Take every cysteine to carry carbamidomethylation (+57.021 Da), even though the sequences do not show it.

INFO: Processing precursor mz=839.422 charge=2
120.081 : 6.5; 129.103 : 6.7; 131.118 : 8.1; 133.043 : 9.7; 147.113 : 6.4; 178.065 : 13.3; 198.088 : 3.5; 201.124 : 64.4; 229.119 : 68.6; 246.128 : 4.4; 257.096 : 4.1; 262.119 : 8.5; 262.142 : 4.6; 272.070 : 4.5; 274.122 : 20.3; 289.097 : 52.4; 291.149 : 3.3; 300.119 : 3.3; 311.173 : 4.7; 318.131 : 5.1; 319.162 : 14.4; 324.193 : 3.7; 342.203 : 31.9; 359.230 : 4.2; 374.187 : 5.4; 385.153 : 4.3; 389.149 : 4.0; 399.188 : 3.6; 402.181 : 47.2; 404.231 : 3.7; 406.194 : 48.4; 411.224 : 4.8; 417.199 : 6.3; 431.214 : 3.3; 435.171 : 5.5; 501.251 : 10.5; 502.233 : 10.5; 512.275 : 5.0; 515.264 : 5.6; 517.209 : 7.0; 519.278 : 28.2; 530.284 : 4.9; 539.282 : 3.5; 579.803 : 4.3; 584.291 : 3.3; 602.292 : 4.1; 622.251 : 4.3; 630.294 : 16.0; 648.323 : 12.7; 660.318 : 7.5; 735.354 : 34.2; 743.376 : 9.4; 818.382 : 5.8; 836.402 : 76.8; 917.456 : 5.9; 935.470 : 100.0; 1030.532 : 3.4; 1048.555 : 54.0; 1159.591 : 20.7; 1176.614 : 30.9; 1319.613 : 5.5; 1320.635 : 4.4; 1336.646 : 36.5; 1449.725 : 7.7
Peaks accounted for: y1-H2O+ 129.103, imm. C(cam) 133.043, y1+ 147.113, a2+ 201.124, b2+ 229.119, internal IC-CO 246.128, y2+ 262.142, internal IC 274.122, internal CQ 289.097, internal TSE-H2O 300.119, internal TSE 318.131, y3+ 319.162, b3-H2O+ 324.193, b3+ 342.203, internal ICQ 402.181, y4+ 406.194, internal VTSE 417.199, internal TSEI 431.214, internal CQIV 501.251, b4+ 502.233, internal IICQ 515.264, y5+ 519.278, y11-H2O++ 579.803, b5+ 630.294, y6+ 648.323, y12-NH3++ 660.318, y7+ 735.354, b6+ 743.376, y8+ 836.402, y9-H2O+ 917.456, y9+ 935.470, b9+ 1030.532, y10+ 1048.555, y11-NH3+ 1159.591, y11+ 1176.614, y12-NH3+ 1319.613, y12+ 1336.646, y13+ 1449.725
Match: DIICQIVTSEISGDK
How sure: almost certain
PTMs: only the fixed ones | Molecular formula: C70H120N18O27S | Bond coverage: 13 of 14 | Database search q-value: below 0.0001 | Observed mass: 1676.829 Da | Order not shown by the fragments: D1-I2

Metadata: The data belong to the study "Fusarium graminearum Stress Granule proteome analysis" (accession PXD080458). The sample comes from Fusarium graminearum. Recorded for this sample: extract: stress granule-enriched fraction. Proteolysis: trypsin. Measured on Q Exactive.